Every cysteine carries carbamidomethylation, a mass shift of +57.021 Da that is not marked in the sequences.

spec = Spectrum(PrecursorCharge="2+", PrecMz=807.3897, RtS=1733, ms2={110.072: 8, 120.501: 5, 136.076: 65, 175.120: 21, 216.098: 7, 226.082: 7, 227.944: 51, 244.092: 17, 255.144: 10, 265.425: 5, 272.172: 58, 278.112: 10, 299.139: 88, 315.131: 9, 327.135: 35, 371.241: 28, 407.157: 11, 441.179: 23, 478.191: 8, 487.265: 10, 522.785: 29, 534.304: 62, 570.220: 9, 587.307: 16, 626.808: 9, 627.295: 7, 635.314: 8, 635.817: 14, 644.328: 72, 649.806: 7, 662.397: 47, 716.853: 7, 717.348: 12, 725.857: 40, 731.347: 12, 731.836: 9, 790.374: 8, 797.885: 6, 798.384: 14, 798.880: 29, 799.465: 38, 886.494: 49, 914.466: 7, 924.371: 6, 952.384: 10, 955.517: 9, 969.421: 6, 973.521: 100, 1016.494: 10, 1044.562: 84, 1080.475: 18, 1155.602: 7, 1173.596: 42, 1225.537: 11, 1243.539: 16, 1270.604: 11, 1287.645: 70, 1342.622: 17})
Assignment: YYNEASSHKYVPR, 99%
Theoretical neutral mass: 1612.7634 Da
Precursor error: +0.9 ppm
Matched intensity: 89%
Bond coverage: 12 of 12
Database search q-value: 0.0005
Protein match: Tubulin beta-3 chain (Tubb3, Q9ERD7)
Location: 50-62
Taxon: Mus musculus
Order taken from the database: none
Peak identities: y1 175.120; y2 272.172; y3 371.241; y4 534.304; y5 662.397; y6 799.465; y7 886.494; y8 973.521; y8^2+ 487.265; y9 1044.562; y9^2+ 522.785; y10 1173.596; y10^2+ 587.307; y11 1287.645; y11^2+ 644.328; y12^2+ 725.857; b2 327.135; b3 441.179; b4 570.220; b8 952.384; b9 1080.475; b10 1243.539; b11 1342.622; y2-NH3 255.144; y8-H2O 955.517; y10-H2O 1155.602; y11-H2O^2+ 635.314; y11-NH3^2+ 635.817; y12-H2O^2+ 716.853; y12-NH3^2+ 717.348; b10-H2O 1225.537; a2 299.139; precursor-H2O^2+ 798.384; precursor-NH3^2+ 798.880; NE-CO internal 216.098; NE-H2O internal 226.082; NE internal 244.092; YN internal 278.112; NEA internal 315.131; YNE internal 407.157; YNEA internal 478.191; immonium H 110.072; immonium Y 136.076

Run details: The study's record names Mus musculus and Heterocephalus glaber. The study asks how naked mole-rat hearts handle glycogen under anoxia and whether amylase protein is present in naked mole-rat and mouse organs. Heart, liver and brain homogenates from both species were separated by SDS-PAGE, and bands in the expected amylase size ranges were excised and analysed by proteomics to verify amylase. Experimental condition: extract: in-gel tryptic digest. Digestion of the proteins employed trypsin. The fragmentation method was HCD, and the measurements were made on Orbitrap Exploris 480.